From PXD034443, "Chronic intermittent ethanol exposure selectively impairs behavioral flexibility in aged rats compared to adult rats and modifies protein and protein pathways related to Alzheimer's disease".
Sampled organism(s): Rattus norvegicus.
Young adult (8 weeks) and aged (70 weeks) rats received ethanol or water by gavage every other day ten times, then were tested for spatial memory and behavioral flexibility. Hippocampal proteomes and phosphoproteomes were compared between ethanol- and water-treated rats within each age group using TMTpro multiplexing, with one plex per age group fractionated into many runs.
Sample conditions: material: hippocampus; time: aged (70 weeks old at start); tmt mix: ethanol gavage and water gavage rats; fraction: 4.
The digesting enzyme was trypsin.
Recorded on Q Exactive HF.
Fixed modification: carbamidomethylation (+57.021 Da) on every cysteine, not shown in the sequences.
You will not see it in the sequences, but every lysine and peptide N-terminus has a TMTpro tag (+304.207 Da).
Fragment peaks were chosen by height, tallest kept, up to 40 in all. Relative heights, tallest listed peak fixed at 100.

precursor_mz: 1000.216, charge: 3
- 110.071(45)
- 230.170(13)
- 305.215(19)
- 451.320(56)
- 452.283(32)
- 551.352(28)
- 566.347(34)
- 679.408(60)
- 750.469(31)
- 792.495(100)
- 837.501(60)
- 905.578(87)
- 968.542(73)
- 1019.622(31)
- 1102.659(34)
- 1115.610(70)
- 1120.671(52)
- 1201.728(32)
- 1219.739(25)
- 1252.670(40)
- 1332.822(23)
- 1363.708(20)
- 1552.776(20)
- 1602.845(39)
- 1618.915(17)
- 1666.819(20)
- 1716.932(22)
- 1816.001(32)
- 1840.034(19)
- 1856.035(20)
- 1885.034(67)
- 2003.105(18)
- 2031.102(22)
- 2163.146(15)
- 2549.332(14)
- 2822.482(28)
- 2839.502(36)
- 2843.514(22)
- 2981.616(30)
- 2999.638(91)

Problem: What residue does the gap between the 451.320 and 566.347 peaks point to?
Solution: For a gap of 115.027, the match is aspartate (D), with residue mass 115.027.

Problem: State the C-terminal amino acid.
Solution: Lysine (K)

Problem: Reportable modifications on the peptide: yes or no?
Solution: No reportable modification.

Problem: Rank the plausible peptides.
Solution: {"FVQLINTVLNGDQHFMSALDK": "firm"}

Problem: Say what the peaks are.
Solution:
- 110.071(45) [immonium H]
- 230.170(13) [none]
- 305.215(19) [intact tag]
- 451.320(56) [y1]
- 452.283(32) [b1]
- 551.352(28) [b2]
- 566.347(34) [y2]
- 679.408(60) [b3]
- 750.469(31) [y4]
- 792.495(100) [b4]
- 837.501(60) [y5]
- 905.578(87) [b5]
- 968.542(73) [y6]
- 1019.622(31) [b6]
- 1102.659(34) [b7-H2O]
- 1115.610(70) [y7]
- 1120.671(52) [b7]
- 1201.728(32) [b8-H2O]
- 1219.739(25) [b8]
- 1252.670(40) [y8]
- 1332.822(23) [b9]
- 1363.708(20) [y9-NH3]
- 1552.776(20) [y11]
- 1602.845(39) [none]
- 1618.915(17) [b12]
- 1666.819(20) [y12]
- 1716.932(22) [none]
- 1816.001(32) [none]
- 1840.034(19) [none]
- 1856.035(20) [none]
- 1885.034(67) [none]
- 2003.105(18) [a15]
- 2031.102(22) [b15]
- 2163.146(15) [none]
- 2549.332(14) [none]
- 2822.482(28) [none]
- 2839.502(36) [none]
- 2843.514(22) [none]
- 2981.616(30) [none]
- 2999.638(91) [none]

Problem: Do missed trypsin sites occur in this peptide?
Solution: Count: 0.

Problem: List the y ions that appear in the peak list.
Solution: y1, y2, y4, y5, y6, y7, y8, y11 and y12.

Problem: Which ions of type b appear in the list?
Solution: b1, b2, b3, b4, b5, b6, b7, b8, b9, b12 and b15.